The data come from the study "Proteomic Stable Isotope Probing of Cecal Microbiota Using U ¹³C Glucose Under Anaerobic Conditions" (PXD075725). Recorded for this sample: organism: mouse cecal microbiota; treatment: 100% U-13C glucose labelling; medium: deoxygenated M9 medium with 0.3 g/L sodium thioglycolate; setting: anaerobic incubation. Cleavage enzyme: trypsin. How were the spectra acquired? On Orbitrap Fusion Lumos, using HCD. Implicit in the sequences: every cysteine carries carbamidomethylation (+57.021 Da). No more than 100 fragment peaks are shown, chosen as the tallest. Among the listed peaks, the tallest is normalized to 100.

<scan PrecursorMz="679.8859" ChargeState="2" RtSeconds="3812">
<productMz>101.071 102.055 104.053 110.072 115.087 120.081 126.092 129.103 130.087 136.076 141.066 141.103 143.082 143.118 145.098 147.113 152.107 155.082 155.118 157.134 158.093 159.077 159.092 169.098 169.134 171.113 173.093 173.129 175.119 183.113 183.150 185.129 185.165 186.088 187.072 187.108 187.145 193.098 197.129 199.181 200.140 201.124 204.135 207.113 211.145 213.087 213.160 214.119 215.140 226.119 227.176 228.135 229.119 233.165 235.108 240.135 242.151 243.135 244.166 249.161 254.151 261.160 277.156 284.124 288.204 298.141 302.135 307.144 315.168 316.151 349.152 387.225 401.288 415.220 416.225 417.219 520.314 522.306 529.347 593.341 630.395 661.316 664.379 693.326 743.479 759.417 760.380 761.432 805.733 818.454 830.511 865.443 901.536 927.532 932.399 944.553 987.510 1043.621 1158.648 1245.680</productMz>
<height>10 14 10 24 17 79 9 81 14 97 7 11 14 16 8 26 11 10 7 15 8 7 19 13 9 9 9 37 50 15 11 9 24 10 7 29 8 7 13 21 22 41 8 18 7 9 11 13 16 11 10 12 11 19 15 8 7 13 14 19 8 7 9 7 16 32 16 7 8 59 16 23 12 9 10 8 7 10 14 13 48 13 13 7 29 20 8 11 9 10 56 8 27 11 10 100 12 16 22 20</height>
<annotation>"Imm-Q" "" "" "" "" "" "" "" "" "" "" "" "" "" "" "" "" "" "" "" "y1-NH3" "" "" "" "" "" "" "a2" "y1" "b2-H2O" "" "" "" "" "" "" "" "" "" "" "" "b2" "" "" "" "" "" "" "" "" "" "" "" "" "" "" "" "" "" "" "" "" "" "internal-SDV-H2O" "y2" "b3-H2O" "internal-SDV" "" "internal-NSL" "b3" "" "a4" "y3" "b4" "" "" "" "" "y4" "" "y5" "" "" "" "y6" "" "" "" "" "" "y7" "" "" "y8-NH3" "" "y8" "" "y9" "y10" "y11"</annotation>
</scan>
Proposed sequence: ISDVNSLTQLLR
Reliability: firm, 99%
Modifications: none
Calculated monoisotopic mass: 1357.7565 Da
Precursor error: +0.5 ppm
Bond coverage: 11 of 11
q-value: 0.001
Measured neutral mass: 1357.757 Da